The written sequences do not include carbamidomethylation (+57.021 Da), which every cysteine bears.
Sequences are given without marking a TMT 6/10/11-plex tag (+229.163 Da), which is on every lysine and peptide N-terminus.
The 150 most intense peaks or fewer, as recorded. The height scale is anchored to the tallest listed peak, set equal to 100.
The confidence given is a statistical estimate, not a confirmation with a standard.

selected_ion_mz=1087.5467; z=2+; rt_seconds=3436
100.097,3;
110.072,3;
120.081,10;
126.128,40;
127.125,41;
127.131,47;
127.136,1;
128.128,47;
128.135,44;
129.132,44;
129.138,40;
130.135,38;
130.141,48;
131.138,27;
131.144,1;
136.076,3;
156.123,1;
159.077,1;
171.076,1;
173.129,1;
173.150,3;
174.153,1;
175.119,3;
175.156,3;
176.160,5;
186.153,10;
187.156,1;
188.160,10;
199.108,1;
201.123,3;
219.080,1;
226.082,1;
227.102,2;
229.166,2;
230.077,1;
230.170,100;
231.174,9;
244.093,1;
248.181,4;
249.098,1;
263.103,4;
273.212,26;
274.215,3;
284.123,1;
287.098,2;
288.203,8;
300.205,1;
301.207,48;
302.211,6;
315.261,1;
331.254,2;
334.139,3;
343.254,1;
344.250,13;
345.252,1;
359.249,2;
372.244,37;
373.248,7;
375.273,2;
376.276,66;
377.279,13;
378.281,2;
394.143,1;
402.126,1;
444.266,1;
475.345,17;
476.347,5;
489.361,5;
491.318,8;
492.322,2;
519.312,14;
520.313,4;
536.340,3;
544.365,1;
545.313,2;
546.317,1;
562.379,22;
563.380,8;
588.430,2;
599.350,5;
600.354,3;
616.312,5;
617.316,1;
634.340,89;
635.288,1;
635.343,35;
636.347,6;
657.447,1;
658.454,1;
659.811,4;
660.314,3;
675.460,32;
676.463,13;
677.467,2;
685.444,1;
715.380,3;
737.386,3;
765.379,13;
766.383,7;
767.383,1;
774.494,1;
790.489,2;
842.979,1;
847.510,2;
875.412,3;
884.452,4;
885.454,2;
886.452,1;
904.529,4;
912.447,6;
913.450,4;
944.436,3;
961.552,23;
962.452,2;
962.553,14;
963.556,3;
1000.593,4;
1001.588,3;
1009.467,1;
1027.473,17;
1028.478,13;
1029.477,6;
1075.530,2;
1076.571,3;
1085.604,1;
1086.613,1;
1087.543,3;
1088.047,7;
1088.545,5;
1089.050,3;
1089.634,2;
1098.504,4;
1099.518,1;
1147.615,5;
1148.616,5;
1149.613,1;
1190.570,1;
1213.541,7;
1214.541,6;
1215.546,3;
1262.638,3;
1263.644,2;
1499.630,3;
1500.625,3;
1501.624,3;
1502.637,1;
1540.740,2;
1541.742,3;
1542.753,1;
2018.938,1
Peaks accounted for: 376.28 y_1 +K, 475.35 y_2 +V, 562.38 y_3 +S, 675.46 y_4 +I, 790.49 y_5 +D, 847.51 y_6 +G, 904.53 y_7 +G, 961.55 y_8 +G, 1076.57 y_9 +D, 1147.62 y_10 +A, 1262.64 y_11 +D, 1540.74 y_13 +MF, 301.21 b_1 +A, 372.24 b_2 +A, 519.31 b_3 +F, 634.34 b_4 +D, 765.38 b_5 +M, 912.45 b_6 +F, 1027.47 b_7 +D, 1098.50 b_8 +A, 1213.54 b_9 +D, 1499.63 b_13, 359.25 y_1-NH3, 544.37 y_3-H2O, 657.45 y_4-H2O, 1009.47 b_7-H2O, 273.21 a_1, 344.25 a_2, 491.32 a_3, 737.39 a_5, 884.45 a_6, 1087.54 parent 2+, 173.13 int. IS-CO, 201.12 int. IS, 230.08 int. DGG, 244.09 int. ADG, 263.10 int. FD, 287.10 int. DGGG, 334.14 int. AFD, 394.14 int. FDM, 120.08 immonium F, 230.17 cleaved tag, 126.13 tag reporter, 127.13 tag reporter, 127.13 tag reporter, 127.14 tag reporter, 128.13 tag reporter, 128.14 tag reporter, 129.13 tag reporter, 129.14 tag reporter, 130.14 tag reporter, 130.14 tag reporter, 131.14 tag reporter, 131.14 tag reporter, 231.17 cleaved tag isotope, 274.22 a_1 isotope, 302.21 b_1 isotope, 345.25 a_2 isotope, 373.25 b_2 isotope, 377.28 y_1 isotope, 378.28 y_1 2nd isotope, 476.35 y_2 isotope, 492.32 a_3 isotope, 520.31 b_3 isotope, 563.38 y_3 isotope, 635.34 b_4 isotope, 636.35 b_4 2nd isotope, 676.46 y_4 isotope, 677.47 y_4 2nd isotope, 766.38 b_5 isotope, 767.38 b_5 2nd isotope, 885.45 a_6 isotope, 886.45 a_6 2nd isotope, 913.45 b_6 isotope, 962.55 y_8 isotope, 963.56 y_8 2nd isotope, 1028.48 b_7 isotope, 1029.48 b_7 2nd isotope, 1088.05 parent 2+ isotope, 1088.55 parent 2+ 2nd isotope, 1089.05 parent 2+ 3rd isotope, 1148.62 y_10 isotope, 1149.61 y_10 2nd isotope, 1214.54 b_9 isotope, 1215.55 b_9 2nd isotope, 1263.64 y_11 isotope, 1500.63 b_13 isotope, 1501.62 b_13 2nd isotope, 1502.64 b_13 3rd isotope, 1541.74 y_13 isotope, 1542.75 y_13 2nd isotope
Ranking:
* AAFDMFDADGGGDISVK | very high, 99%
Modified residues: only the fixed ones
Formula: C90[13C]8H150N20[15N]2O31S
Calculated monoisotopic mass: 2173.0767 Da
Cleavages seen: 16 of 16
From protein: Troponin C, skeletal muscle (Tnnc2, P20801)
Protein positions: 22-38
Taxon: Mus musculus
Residues the ladder does not order: none

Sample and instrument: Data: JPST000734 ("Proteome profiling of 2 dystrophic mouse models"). Organism(s): Mus musculus. Sample details: strain: C57BL/6 background; material: tibialis anterior muscle; health: mixed: healthy and Duchenne muscular dystrophy models; multiplexed genotypes: wild type, mdx, mdx52 (3 mice each); fraction: IEF fraction 07. Cleavage enzyme: trypsin. Spectra from Q Exactive, fragmentation method HCD.